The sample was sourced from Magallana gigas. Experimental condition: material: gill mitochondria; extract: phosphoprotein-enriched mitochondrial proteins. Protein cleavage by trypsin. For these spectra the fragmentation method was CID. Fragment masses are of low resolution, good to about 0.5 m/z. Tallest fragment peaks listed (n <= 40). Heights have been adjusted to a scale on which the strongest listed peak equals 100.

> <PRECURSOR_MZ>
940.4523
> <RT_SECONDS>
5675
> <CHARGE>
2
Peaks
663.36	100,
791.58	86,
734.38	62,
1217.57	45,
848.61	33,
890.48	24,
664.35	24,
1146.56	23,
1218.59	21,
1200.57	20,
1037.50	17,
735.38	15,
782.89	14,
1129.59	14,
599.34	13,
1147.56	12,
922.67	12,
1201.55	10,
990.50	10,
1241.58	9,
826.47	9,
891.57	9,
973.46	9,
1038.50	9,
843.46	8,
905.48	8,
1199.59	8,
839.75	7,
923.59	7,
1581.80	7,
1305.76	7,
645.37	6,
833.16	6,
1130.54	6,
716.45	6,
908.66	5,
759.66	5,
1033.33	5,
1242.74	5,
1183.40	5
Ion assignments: 645.37 [y6-H2O], 663.36 [y6], 664.35 [y6 13C], 716.45 [y7-H2O], 734.38 [y7], 735.38 [y7 13C], 791.58 [y15^2], 826.47 [b8-NH3], 843.46 [b8], 848.61 [y16^2], 890.48 [y9], 891.57 [y9 13C], 973.46 [b9-NH3], 990.50 [b9], 1037.50 [y10], 1038.50 [y10 13C], 1129.59 [b11-NH3], 1130.54 [b11-NH3 13C], 1146.56 [b11], 1147.56 [b11 13C], 1199.59 [b12-H2O], 1200.57 [b12-NH3], 1201.55 [b12-NH3 13C], 1217.57 [b12], 1218.59 [b12 13C], 1241.58 [y12], 1242.74 [y12 13C], 1581.80 [y15]
Best hit: AINPENGFFGVAPGTNM(ox)K
Confidence: 90%
Modified residues: oxidation on M17
Formula: C83H126N22O26S
Order not shown by the fragments: A1-I2, P4-N6, G7-F8, G10-V11, P13-K18